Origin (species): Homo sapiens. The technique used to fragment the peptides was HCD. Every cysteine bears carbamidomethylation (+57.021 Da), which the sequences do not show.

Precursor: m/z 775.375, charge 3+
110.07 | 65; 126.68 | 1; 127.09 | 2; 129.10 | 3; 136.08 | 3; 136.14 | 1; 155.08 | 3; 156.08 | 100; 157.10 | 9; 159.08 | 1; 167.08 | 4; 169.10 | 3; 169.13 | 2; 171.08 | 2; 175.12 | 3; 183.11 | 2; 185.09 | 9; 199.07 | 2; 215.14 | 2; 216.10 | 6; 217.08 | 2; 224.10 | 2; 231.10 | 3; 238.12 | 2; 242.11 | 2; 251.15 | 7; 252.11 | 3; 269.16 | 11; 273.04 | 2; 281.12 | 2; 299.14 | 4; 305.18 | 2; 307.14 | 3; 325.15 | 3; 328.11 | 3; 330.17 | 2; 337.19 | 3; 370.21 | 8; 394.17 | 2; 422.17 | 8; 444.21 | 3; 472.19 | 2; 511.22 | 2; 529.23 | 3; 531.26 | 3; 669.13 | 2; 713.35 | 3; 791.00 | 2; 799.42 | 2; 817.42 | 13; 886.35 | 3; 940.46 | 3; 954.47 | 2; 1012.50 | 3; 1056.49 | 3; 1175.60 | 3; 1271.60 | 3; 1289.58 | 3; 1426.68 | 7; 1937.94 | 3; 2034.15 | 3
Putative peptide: TGPSNTEVIHNYGHGGYGLTIH (fairly confident)
Formula: C102H150N30O33 | Calculated mass: 2323.0982 Da | Intensity explained: 74% | Bonds covered: 6 of 21 | Protein's organism: Homo sapiens | Precursor neutral mass: 2323.103 Da | Order taken from the database: T1-G2, P3-G13, G15-L19
Explained peaks:
- y(1) +H, 156.08
- y(2) +I, 269.16
- y(3) +T, 370.21
- y(8), 817.42
- y(9) +H, 954.47
- b(2) +TG, 159.08
- y(2)-H2O, 251.15
- b(3)-H2O, 238.12
- b(4)-H2O, 325.15
- int(GP-CO), 127.09
- int(GP), 155.08
- int(PS-CO), 157.10
- int(PS-H2O), 167.08
- int(PS), 185.09
- int(LT), 215.14
- int(NT), 216.10
- int(GPS-H2O), 224.10
- int(TE), 231.10
- int(GPS), 242.11
- int(HN), 252.11
- int(PSN-H2O), 281.12
- int(PSN), 299.14
- int(NTEV), 444.21
- int(HNYG), 472.19
- int(PSNTE), 529.23
- immonium H, 110.07
- immonium Y, 136.08